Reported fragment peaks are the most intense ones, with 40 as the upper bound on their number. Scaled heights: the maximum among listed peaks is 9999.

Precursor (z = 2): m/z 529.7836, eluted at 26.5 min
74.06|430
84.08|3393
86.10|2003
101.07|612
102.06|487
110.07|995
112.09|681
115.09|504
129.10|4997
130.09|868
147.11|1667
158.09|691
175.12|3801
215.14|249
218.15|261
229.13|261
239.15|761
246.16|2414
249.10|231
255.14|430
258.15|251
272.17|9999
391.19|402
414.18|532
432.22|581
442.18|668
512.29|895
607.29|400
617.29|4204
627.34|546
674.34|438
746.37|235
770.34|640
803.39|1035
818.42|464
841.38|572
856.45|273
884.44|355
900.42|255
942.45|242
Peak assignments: y1+ at 175.12, y3+ at 432.22, y5+ at 674.34, y6+ at 803.39, b5+ at 627.34, b7+ at 884.44, y1-NH3+ at 158.09, y7-NH3+ at 942.45, b2-NH3+ at 239.15, a7+ at 856.45, immonium L/I at 86.10, immonium Q at 101.07, immonium E at 102.06, immonium R-NH3 at 112.09
Rank 1: VRELEQER (secure)
Modified residues: none
Elemental formula: C43H75N15O16
Calculated mass: 1057.5516 Da
Precursor error: +1.0 ppm
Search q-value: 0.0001
Source protein: Unconventional myosin-Vb (Myo5b, P21271)
Species: Mus musculus
Neutral mass: 1057.553 Da
Order not shown by the fragments: V1-R2, L4-E5, Q6-E7

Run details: Species: Mus musculus. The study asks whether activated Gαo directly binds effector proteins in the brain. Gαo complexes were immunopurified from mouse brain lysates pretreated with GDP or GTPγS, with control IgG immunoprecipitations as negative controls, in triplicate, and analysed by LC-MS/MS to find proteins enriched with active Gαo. The sample was digested using trypsin. What were the spectra measured on? Q Exactive Plus.